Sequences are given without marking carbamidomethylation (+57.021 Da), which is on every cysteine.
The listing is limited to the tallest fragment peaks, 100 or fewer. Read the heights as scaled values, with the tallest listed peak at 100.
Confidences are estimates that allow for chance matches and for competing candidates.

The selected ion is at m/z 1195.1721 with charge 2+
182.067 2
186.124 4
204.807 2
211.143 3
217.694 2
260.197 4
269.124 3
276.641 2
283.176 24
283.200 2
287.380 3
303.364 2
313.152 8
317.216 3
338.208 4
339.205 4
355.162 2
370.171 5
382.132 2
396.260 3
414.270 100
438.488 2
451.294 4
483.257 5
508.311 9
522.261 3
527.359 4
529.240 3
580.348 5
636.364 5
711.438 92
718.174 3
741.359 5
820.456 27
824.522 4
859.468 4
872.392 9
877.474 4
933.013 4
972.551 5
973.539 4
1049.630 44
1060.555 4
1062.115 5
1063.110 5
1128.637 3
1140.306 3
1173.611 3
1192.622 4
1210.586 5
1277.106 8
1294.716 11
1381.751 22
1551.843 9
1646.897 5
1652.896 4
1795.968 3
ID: QILLGPNTGLSGGMPGALPSLPGKI at M+1
Confidence in the match: 0.90
Modifications: none; Calculated mass: 2387.3247 Da; Bond coverage: 11 of 24; Protein match: Mitochondrial import receptor subunit TOM22 homolog (TOMM22, Q9NS69); Species: Homo sapiens
Marked peaks: y2 260.20 | y3 317.22 | y4 414.27 | y5 527.36 | y7 711.44 | y8 824.52 | y11 1049.63 | y14 1294.72 | y15 1381.75 | y17 1551.84 | y18 1652.90 | y4-H2O 396.26 | b3-NH3 338.21 | b4-NH3 451.29 | b5-NH3 508.31 | b8-NH3 820.46 | b9-NH3 877.47 | internal-GK 186.12 | internal-LP 211.14 | internal-GPN 269.12 | internal-PGK 283.18 | internal-PNT 313.15 | internal-PGAL 339.21 | internal-GPNT 370.17 | internal-PNTGL 483.26 | internal-PSLPGK 580.35

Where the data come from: Species: Homo sapiens. Conditions of this sample: run type: fraction series; strain: Hep3B; material: cells; health: hepatocellular carcinoma; method: Q Exactive, data-dependent LC-MS/MS; fraction: fraction 18. Acquired with HCD fragmentation.